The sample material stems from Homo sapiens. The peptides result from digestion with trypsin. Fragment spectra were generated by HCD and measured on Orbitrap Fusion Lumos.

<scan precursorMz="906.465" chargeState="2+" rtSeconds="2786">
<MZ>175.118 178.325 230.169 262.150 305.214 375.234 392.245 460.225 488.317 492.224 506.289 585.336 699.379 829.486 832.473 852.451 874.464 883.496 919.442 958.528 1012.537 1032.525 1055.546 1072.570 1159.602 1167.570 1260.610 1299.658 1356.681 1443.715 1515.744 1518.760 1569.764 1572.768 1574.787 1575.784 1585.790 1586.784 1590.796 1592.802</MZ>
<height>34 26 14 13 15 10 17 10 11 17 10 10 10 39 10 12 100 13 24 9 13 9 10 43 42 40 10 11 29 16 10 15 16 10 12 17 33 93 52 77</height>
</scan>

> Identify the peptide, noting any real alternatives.
[+304.2071]-SGGM[+15.9949]SNELNNIISR
Confidence: confident, 99%

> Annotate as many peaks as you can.
175.118 y1, 262.150 y2, 305.214 tag ion, 375.234 y3, 392.245 b1, 488.317 y4, 506.289 b3, 585.336 y5-NH3, 699.379 y6-NH3, 829.486 y7, 874.464 precursor-CH4SO²⁺, 919.442 b7-CH4SO, 958.528 y8, 1032.525 b8-CH4SO, 1055.546 y9-NH3, 1072.570 y9, 1159.602 y10, 1260.610 b10-CH4SO, 1299.658 y12-CH4SO, 1356.681 y13-CH4SO

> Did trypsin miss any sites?
Missed cleavages: none.